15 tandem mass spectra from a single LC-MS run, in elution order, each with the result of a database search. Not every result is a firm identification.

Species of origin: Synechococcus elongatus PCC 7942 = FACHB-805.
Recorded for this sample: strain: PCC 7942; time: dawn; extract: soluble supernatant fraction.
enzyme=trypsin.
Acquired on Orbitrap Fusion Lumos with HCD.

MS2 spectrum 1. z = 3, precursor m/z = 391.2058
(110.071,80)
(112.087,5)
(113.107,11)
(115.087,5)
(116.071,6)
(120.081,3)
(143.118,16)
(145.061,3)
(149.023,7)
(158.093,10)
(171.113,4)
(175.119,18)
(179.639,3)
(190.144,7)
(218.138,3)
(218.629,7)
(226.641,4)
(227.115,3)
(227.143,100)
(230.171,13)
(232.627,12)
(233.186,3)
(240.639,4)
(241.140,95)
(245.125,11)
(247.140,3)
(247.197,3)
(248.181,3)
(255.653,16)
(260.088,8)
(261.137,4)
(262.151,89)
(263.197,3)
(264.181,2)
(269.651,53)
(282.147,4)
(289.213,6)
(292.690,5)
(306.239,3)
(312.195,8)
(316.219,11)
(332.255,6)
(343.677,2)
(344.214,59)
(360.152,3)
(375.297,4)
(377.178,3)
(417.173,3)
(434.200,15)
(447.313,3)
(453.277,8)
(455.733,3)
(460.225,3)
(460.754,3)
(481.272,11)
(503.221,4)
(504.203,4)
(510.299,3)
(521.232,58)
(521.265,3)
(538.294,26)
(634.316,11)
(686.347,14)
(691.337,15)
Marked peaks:
b2^2: 241.14
y2: 262.15
imm H: 110.07
b1: 344.21
y5: 521.23
b3^2: 269.65
b3: 538.29
y1: 175.12
internal-GL-CO: 143.12
y4: 434.20
y7: 691.34
cleaved tag: 230.17
b2-NH3^2: 232.63
a1: 316.22
y6: 634.32
y2-NH3: 245.13
b2: 481.27
y1-NH3: 158.09
a2: 453.28
internal-SGD: 260.09
imm R-NH3: 112.09
b3-NH3^2: 261.14
y5-H2O: 503.22
y5-NH3: 504.20
internal-GL: 171.11
internal-SG: 145.06
b3-NH3: 521.27
y3: 377.18
y3-NH3: 360.15
y4-NH3: 417.17
b7^2: 455.73
a3: 510.30
Peptide matches: {"[TMT6plex]-NHGLSGDSR": "very strong"}
Cleavage: one end was not made by the enzyme

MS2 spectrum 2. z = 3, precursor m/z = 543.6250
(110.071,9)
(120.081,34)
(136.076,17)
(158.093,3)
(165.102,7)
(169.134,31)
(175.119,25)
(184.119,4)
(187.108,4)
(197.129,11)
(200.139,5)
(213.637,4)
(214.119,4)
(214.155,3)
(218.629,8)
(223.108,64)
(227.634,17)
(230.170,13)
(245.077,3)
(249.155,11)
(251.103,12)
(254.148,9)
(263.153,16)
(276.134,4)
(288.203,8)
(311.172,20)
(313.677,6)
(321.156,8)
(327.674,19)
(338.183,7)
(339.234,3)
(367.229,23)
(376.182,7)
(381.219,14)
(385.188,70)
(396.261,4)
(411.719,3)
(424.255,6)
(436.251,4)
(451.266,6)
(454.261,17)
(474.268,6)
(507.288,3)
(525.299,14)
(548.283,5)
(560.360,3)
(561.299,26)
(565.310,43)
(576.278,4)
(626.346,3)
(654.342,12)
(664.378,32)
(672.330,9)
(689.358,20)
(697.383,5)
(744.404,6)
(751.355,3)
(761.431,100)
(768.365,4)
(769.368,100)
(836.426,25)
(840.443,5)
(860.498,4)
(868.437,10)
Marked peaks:
y6: 761.43
b5: 769.37
b5^2: 385.19
y4: 565.31
y5: 664.38
internal-VP-CO: 169.13
y1: 175.12
b1: 367.23
internal-PVN: 311.17
b4^2: 327.67
imm Y: 136.08
b2: 454.26
b2^2: 227.63
b3^2: 263.15
b3: 525.30
y6^2: 381.22
cleaved tag: 230.17
b4: 654.34
internal-VP: 197.13
b6: 868.44
b3-H2O^2: 254.15
imm H: 110.07
y2-NH3: 321.16
b2-H2O^2: 218.63
b5-H2O^2: 376.18
y2: 338.18
y3: 451.27
y6-NH3: 744.40
internal-PVNI: 424.26
y4-NH3: 548.28
a6: 840.44
b1^2: 184.12
y7: 860.50
b2-H2O: 436.25
internal-VN: 214.12
a1: 339.23
y1-NH3: 158.09
b5-H2O: 751.36
internal-ED: 245.08
a4: 626.35
b3-H2O: 507.29
Peptide matches: {"[TMT6plex]-HSAEDVPVNIYR": "very strong"}

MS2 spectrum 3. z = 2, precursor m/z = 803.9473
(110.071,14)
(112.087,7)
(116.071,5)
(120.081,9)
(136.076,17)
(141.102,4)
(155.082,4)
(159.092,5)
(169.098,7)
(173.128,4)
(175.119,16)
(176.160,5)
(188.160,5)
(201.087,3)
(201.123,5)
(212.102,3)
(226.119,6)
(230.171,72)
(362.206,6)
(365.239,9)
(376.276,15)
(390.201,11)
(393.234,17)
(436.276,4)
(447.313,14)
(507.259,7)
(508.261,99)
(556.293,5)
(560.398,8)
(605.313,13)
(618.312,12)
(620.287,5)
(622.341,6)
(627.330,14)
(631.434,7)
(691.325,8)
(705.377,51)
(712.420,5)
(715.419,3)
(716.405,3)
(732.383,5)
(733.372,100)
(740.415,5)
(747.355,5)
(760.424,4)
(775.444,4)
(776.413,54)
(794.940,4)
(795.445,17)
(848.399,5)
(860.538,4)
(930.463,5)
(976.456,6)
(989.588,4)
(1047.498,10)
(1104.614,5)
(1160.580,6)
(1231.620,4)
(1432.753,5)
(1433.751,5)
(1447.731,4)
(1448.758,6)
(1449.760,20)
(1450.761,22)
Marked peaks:
cleaved tag: 230.17
y1: 376.28
y2: 447.31
b3: 618.31
b1: 390.20
b7: 1047.50
y3: 560.40
y4: 631.43
b8: 1160.58
b6: 976.46
a1: 362.21
b4: 747.36
y8: 1104.61
b5: 848.40
prec-H2O^2: 794.94
y7: 989.59
y6: 860.54
b9: 1231.62
Peptide matches: {"[TMT6plex]-C[Carbamidomethyl]LDETQAIAK[TMT6plex]": "very strong"}
Cleavage: one end was not made by the enzyme

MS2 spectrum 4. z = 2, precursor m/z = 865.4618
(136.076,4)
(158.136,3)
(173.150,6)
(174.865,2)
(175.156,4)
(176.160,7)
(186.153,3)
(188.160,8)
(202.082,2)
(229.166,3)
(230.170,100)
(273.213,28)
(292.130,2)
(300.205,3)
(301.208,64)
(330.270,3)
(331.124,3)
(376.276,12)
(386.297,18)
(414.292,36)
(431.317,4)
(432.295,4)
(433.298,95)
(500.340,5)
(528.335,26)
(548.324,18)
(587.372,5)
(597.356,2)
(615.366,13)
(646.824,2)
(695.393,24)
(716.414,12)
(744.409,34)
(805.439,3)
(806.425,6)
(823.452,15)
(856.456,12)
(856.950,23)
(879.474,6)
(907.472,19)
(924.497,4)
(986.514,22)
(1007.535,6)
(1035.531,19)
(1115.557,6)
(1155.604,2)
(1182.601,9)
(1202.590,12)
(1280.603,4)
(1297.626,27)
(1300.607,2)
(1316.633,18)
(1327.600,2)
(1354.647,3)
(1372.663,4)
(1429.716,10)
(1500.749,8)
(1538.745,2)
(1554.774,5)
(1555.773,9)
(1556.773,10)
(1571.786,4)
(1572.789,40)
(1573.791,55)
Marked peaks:
cleaved tag: 230.17
y2: 433.30
b1: 301.21
b2: 414.29
b5: 744.41
a1: 273.21
b9: 1297.63
b3: 528.34
y4: 695.39
prec-NH3^2: 856.95
y6: 986.51
b7: 1035.53
b6: 907.47
y9: 1316.63
y3: 548.32
a2: 386.30
y5: 823.45
b4: 615.37
y8: 1202.59
prec-H2O^2: 856.46
y1: 376.28
a5: 716.41
y10: 1429.72
b8: 1182.60
y7: 1115.56
a6: 879.47
a7: 1007.54
y5-NH3: 806.43
a4: 587.37
a3: 500.34
imm Y: 136.08
b9-NH3: 1280.60
b10: 1354.65
internal-NSE: 331.12
internal-YQ: 292.13
internal-NS: 202.08
b4-H2O: 597.36
Peptide matches: {"[TMT6plex]-AINSEYQFN[Deamidated]GK[TMT6plex]": "very strong"}

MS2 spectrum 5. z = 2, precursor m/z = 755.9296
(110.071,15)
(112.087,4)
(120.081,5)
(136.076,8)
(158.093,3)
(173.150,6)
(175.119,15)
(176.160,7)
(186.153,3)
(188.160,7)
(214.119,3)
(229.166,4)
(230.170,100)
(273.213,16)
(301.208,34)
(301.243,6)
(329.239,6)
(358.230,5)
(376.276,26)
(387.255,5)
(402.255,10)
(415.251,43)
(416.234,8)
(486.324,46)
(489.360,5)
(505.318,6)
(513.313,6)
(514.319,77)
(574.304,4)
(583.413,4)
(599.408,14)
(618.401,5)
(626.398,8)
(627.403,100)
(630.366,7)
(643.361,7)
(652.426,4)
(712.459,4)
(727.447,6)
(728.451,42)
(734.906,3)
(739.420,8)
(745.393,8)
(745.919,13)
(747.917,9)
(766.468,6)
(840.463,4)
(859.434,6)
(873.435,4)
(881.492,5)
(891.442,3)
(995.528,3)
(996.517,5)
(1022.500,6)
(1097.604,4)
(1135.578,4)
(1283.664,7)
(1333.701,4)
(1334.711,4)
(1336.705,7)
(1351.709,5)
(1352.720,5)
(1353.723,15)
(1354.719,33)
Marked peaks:
cleaved tag: 230.17
b1: 301.21
y1: 376.28
a1: 273.21
b2: 402.26
imm Y: 136.08
b5: 745.39
b4: 630.37
y4: 766.47
b6: 859.43
b7: 1022.50
y2: 489.36
y5: 881.49
y6: 996.52
y3: 652.43
b8: 1135.58
Peptide matches: {"[TMT6plex]-ATIN[Deamidated]DNYLK[TMT6plex]": "very strong"}

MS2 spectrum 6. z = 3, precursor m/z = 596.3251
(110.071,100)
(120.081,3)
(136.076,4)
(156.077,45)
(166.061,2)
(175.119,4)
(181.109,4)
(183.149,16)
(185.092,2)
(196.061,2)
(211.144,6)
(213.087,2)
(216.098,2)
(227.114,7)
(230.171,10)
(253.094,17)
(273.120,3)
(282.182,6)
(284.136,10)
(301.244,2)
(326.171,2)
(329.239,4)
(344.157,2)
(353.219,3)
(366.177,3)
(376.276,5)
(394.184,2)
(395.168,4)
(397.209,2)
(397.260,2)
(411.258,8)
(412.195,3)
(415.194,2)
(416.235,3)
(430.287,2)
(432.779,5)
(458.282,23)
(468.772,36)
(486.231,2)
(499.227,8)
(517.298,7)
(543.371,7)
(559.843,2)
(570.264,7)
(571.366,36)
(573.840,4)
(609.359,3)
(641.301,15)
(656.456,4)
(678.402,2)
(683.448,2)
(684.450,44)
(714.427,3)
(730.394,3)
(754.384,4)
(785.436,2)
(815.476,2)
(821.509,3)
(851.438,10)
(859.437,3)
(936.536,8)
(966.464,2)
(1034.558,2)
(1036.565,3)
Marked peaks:
imm H: 110.07
y1: 156.08
b4: 684.45
b3: 571.37
b6^2: 468.77
b2: 458.28
internal-HD: 253.09
internal-PI-CO: 183.15
y7: 641.30
y9: 851.44
y3: 284.14
cleaved tag: 230.17
b5^2: 411.26
b6: 936.54
y5: 499.23
b7^2: 517.30
y6: 570.26
a3: 543.37
y2: 227.11
internal-PI: 211.14
internal-PIA: 282.18
b1: 329.24
a4: 656.46
y4-NH3: 395.17
y8: 754.38
b8^2: 573.84
internal-PIAA: 353.22
b9^2: 609.36
internal-LHD: 366.18
y4: 412.20
internal-SQG: 273.12
b5: 821.51
internal-DP: 213.09
internal-DP-CO: 185.09
internal-ASQG: 344.16
internal-DPI: 326.17
a1: 301.24
a2: 430.29
internal-SQ: 216.10
y4-H2O: 394.18
internal-DPIA: 397.21
y10: 966.46
Peptide matches: {"[TMT6plex]-VEILHDPIAASQGAH": "very strong"}
Cleavage: one end was not made by the enzyme

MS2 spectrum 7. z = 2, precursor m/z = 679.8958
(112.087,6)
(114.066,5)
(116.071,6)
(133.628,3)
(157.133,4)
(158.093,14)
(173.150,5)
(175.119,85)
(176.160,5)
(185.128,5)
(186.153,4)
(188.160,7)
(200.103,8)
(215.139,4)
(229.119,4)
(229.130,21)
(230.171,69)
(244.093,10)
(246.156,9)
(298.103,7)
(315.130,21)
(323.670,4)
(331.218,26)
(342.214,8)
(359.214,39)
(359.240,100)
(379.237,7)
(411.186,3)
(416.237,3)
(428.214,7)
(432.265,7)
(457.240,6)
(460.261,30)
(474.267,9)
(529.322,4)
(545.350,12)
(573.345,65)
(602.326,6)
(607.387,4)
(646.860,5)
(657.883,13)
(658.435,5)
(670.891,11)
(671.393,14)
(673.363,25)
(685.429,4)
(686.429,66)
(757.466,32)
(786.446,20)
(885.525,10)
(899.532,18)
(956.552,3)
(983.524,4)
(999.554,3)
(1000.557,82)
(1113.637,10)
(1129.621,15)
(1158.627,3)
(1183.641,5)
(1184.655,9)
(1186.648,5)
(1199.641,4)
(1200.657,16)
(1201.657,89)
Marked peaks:
y3: 359.24
y1: 175.12
b7: 1000.56
cleaved tag: 230.17
b4: 686.43
b3: 573.35
b1: 359.21
b5: 757.47
b2: 460.26
a1: 331.22
y6: 673.36
y2-NH3: 229.13
internal-AQD: 315.13
y7: 786.45
y8: 899.53
prec-H2O^2 isotope: 671.39
y1-NH3: 158.09
a3: 545.35
prec-H2O^2: 670.89
b8: 1113.64
b6: 885.53
internal-QD: 244.09
y2: 246.16
y4: 474.27
y3-NH3: 342.21
internal-AQ: 200.10
internal-IAQD: 428.21
a2: 432.27
y4-NH3: 457.24
imm R-NH3: 112.09
y5: 602.33
internal-IA: 185.13
a4: 658.44
internal-DL: 229.12
b7-NH3: 983.52
internal-TL: 215.14
internal-IA-CO: 157.13
Peptide matches: {"[TMT6plex]-ETLIAQDLAR": "very strong"}

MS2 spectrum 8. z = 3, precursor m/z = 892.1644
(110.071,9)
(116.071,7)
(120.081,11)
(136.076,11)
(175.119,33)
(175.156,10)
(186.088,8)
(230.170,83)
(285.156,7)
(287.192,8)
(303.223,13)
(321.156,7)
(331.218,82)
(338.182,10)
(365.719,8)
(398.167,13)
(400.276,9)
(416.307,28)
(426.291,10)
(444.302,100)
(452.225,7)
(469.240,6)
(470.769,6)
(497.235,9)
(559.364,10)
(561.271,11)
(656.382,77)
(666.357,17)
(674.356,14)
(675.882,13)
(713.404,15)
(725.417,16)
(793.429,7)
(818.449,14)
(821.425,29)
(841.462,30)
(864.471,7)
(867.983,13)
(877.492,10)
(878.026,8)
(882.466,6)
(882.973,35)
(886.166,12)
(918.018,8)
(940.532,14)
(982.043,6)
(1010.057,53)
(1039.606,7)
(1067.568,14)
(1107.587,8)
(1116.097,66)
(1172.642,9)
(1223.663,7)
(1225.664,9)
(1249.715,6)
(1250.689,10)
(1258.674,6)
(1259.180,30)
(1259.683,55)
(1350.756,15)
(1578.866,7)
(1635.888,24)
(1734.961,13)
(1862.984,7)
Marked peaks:
b2: 444.30
cleaved tag: 230.17
b1: 331.22
b4: 656.38
y18^2: 1116.10
y16^2: 1010.06
y1: 175.12
b6: 841.46
a2: 416.31
y12: 1635.89
y5: 666.36
y10^2: 725.42
y9: 1350.76
b5: 713.40
b7: 940.53
y17^2: 1067.57
y12^2: 818.45
y13^2: 867.98
internal-PN[Deamidated]GQ: 398.17
a1: 303.22
y9^2: 675.88
y13: 1734.96
prec-H2O^3: 886.17
imm Y: 136.08
b19^2: 1250.69
y2: 338.18
b2-H2O: 426.29
b10: 1225.66
internal-PN[Deamidated]GQV: 497.24
y19^2: 1172.64
y18-NH3^2: 1107.59
internal-GQ: 186.09
y2-NH3: 321.16
internal-GQV: 285.16
y3: 452.23
y11: 1578.87
b8: 1039.61
y8: 1249.72
Peptide matches: {"[TMT6plex]-TLPN[Deamidated]GQVVGEVTK[TMT6plex]PETINYR": "very strong"}

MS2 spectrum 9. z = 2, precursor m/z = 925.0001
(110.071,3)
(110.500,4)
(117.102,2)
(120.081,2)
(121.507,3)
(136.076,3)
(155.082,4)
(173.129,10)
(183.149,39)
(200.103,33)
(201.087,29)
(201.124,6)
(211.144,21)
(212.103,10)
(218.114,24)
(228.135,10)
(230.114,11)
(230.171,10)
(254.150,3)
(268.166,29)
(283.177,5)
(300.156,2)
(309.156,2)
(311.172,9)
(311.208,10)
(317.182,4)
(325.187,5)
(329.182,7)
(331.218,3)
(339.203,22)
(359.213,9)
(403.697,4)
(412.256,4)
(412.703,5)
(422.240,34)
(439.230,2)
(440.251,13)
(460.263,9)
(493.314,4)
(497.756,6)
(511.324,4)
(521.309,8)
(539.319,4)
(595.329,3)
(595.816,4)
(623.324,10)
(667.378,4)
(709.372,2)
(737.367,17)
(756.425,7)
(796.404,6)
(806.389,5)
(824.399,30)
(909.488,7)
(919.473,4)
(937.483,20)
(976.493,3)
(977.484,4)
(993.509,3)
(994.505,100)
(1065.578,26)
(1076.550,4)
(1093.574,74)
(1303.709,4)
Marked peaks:
b7: 994.51
b8: 1093.57
internal-PI-CO: 183.15
y2-H2O: 200.10
b5: 824.40
y2-NH3: 201.09
internal-PIG: 268.17
a8: 1065.58
y2: 218.11
internal-PIGA: 339.20
internal-PI: 211.14
b6: 937.48
b4: 737.37
internal-PIGAT: 440.25
internal-GAT: 230.11
internal-VQ: 228.14
cleaved tag: 230.17
internal-SL-CO: 173.13
internal-GAT-H2O: 212.10
b3: 623.32
b1: 359.21
b2: 460.26
internal-TVQ-H2O: 311.17
internal-TVQ: 329.18
a6: 909.49
y8: 756.43
a5: 796.40
internal-SL: 201.12
b5-H2O: 806.39
b10: 1303.71
y3: 317.18
internal-PIGATV: 539.32
b6-H2O: 919.47
b7-NH3: 977.48
b8-NH3: 1076.55
internal-GVP: 254.15
a3: 595.33
b7-H2O: 976.49
imm Y: 136.08
a1: 331.22
a4: 709.37
y3-NH3: 300.16
Peptide matches: {"[TMT6plex]-ETYNSLGVPIGATVQA": "very strong"}
Cleavage: one end was not made by the enzyme

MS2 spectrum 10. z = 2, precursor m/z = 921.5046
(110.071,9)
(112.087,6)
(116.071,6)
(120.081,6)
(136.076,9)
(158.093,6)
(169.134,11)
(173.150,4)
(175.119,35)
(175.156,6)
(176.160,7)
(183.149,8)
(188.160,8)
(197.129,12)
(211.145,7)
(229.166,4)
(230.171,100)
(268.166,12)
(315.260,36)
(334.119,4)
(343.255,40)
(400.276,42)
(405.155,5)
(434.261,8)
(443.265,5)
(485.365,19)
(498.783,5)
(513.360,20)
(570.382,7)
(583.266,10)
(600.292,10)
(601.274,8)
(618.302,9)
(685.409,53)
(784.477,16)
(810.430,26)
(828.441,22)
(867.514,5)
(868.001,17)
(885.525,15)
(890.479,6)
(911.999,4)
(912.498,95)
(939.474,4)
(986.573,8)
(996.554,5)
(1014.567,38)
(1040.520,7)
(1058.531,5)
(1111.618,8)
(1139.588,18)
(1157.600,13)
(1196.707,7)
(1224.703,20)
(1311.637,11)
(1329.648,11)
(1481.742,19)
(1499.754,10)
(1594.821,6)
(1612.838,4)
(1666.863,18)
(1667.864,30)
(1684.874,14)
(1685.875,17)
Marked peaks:
cleaved tag: 230.17
prec-H2O^2: 912.50
b5: 685.41
b2: 400.28
b1: 343.26
b8: 1014.57
a1: 315.26
y1: 175.12
y7: 828.44
b10: 1224.70
b3: 513.36
y14-H2O: 1481.74
a3: 485.37
y10-H2O: 1139.59
b6: 784.48
b7: 885.53
y10: 1157.60
y12-H2O: 1311.64
y12: 1329.65
y14: 1499.75
y5: 618.30
y5-NH3: 601.27
internal-PL-CO: 183.15
b9: 1111.62
a8: 986.57
b4: 570.38
y9-H2O: 1040.52
a10: 1196.71
internal-PL: 211.15
imm R-NH3: 112.09
y1-NH3: 158.09
y9: 1058.53
b8-H2O: 996.55
b7-H2O: 867.51
y8-H2O: 939.47
Peptide matches: {"[TMT6plex]-LGIGDVTEPLP[Oxidation]VAC[Carbamidomethyl]R": "moderate"}

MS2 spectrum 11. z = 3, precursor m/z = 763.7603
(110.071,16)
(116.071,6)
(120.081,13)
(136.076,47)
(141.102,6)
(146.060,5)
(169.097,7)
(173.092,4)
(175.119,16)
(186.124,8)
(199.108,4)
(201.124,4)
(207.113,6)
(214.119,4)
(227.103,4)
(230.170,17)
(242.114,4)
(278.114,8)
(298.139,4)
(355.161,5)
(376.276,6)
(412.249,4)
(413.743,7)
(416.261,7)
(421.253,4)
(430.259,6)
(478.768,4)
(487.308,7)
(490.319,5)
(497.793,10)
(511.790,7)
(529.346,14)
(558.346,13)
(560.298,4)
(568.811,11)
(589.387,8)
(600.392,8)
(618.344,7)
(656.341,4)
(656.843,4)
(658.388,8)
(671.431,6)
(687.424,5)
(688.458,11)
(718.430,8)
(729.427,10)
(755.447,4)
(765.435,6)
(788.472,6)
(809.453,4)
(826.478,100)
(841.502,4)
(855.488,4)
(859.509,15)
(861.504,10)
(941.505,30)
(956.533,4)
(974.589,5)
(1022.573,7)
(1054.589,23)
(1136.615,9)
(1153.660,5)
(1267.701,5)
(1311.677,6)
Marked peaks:
y8: 826.48
imm Y: 136.08
y9: 941.51
y10: 1054.59
cleaved tag: 230.17
y1: 175.12
b6: 859.51
y5: 529.35
b8^2: 568.81
y7: 729.43
b8: 1136.62
internal-YN: 278.11
internal-NV-CO: 186.12
b3: 600.39
y6: 658.39
y8^2: 413.74
internal-PA: 169.10
b7: 1022.57
b2: 487.31
b9^2: 618.34
b7^2: 511.79
b5: 788.47
b6^2: 430.26
internal-PA-CO: 141.10
internal-PAEG: 355.16
y11: 1153.66
b4: 687.42
y12: 1267.70
b6-H2O^2: 421.25
internal-NV: 214.12
internal-IS: 201.12
y8-NH3: 809.45
b6-H2O: 841.50
b8-NH3^2: 560.30
internal-PAE: 298.14
internal-TA: 173.09
Peptide matches: {"K[TMT6plex]EISTAYNVLDPAEGIALR": "strong"}

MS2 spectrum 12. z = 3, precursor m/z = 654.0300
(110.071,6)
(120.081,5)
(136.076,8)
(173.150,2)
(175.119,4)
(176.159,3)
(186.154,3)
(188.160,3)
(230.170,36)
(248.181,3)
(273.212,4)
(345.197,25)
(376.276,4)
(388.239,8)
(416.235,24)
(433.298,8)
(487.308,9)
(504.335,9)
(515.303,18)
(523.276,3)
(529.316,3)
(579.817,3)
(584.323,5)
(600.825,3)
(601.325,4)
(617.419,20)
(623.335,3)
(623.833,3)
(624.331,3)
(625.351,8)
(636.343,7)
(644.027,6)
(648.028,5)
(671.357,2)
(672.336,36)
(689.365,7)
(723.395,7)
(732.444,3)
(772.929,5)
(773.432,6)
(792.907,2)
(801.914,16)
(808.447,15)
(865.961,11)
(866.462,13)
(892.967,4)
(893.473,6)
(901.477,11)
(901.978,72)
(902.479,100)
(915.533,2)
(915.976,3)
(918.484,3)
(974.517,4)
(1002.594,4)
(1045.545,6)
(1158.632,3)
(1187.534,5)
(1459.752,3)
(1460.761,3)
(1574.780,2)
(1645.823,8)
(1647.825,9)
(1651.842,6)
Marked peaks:
cleaved tag: 230.17
b1: 345.20
b2: 416.24
y4: 617.42
b3: 515.30
y14^2: 808.45
a3: 487.31
y3: 504.34
imm Y: 136.08
y2: 433.30
a2: 388.24
b5: 689.37
y12^2: 723.40
y13^2 isotope: 773.43
y8: 1045.55
prec-H2O^3: 648.03
y13^2: 772.93
b4-H2O: 584.32
y1: 376.28
y7: 974.52
y8^2: 523.28
y9: 1158.63
y9^2: 579.82
b7: 915.53
b5-H2O: 671.36
Peptide matches: {"[TMT6plex]-DAVSSLIAGYDLAGK[TMT6plex] and a sodium ion in place of a proton (+21.982 Da), position not fixed by the fragments": "strong"}

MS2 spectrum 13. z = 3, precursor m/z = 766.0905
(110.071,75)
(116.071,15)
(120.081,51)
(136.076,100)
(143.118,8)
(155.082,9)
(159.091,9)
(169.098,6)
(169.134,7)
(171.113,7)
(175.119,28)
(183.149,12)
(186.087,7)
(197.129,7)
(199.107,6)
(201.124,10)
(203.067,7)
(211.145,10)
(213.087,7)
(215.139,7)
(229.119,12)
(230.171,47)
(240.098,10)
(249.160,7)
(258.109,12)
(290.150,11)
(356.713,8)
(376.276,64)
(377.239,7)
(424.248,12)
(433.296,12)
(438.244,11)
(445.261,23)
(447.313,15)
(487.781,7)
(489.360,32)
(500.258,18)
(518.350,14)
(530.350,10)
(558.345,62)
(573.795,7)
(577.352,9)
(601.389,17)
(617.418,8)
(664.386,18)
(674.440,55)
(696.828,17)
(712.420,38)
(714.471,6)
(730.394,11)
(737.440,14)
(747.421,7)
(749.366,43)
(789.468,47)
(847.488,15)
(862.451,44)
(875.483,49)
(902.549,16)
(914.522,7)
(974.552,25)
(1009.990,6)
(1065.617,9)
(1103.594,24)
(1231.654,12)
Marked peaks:
imm Y: 136.08
y1: 376.28
b3: 558.35
y4: 674.44
b6: 875.48
cleaved tag: 230.17
y5: 789.47
b5: 712.42
y2: 489.36
b7: 974.55
b8: 1103.59
b2: 445.26
y6: 902.55
a6: 847.49
internal-VE: 229.12
b9: 1231.65
internal-LP-CO: 183.15
internal-EQ: 258.11
internal-VE-CO: 201.12
a3: 530.35
internal-EQ-H2O: 240.10
internal-LP: 211.15
y7: 1065.62
internal-PG: 155.08
y3: 617.42
internal-GQ: 186.09
Peptide matches: {"[TMT6plex]-SQLPGYVEQYLN[Deamidated]GQIK[TMT6plex]": "strong"}

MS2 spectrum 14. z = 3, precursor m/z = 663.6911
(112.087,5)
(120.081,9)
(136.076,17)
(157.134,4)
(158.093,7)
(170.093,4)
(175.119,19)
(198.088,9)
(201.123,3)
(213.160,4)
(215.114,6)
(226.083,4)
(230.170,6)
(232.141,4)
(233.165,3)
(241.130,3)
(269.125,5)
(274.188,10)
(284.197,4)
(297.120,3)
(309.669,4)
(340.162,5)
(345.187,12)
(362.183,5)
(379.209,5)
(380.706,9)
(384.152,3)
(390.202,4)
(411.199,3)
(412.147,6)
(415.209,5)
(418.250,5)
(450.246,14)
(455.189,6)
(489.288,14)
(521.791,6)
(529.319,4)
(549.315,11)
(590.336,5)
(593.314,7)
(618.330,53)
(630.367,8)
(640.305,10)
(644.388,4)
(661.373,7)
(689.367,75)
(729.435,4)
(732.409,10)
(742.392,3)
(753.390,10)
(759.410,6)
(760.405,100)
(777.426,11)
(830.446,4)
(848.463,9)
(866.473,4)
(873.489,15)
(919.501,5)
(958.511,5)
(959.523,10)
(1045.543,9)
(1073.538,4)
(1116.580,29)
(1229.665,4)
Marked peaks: none made
Peptide matches: unassigned

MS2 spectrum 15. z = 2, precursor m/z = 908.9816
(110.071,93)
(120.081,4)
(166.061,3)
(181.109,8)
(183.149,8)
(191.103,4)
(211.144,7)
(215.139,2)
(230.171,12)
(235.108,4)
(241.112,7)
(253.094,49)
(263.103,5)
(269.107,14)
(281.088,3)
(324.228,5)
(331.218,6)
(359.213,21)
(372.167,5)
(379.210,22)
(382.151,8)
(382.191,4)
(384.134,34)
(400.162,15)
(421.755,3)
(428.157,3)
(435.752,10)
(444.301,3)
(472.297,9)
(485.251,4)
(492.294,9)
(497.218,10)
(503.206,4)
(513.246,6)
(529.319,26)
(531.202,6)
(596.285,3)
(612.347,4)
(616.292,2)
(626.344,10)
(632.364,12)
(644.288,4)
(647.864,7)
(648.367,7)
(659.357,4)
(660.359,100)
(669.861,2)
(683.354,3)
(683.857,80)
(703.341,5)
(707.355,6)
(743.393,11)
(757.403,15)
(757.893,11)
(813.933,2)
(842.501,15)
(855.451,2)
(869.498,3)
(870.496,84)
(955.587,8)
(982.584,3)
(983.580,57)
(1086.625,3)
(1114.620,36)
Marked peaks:
b4: 660.36
imm H: 110.07
b6: 870.50
b10^2: 683.86
b7: 983.58
internal-HD: 253.09
b8: 1114.62
internal-MHD: 384.13
b3: 529.32
b1: 359.21
a6: 842.50
internal-HDF: 400.16
internal-MH: 269.11
a4: 632.36
cleaved tag: 230.17
b9^2: 626.34
internal-IMHD: 497.22
b2: 472.30
a7: 955.59
internal-PI-CO: 183.15
internal-PI: 211.14
internal-MH-CO: 241.11
a1: 331.22
internal-HDFL: 513.25
internal-MHDF: 531.20
internal-PIIMHD: 707.36
internal-DF: 263.10
internal-PII: 324.23
y6: 703.34
internal-DF-CO: 235.11
imm F: 120.08
y2: 191.10
internal-IMH: 382.19
a8: 1086.63
a2: 444.30
internal-LT: 215.14
b13-H2O^2: 855.45
b12^2: 813.93
Peptide matches: {"[TMT6plex]-ELGMPIIMHDFLTA": "very strong"}
Cleavage: one end was not made by the enzyme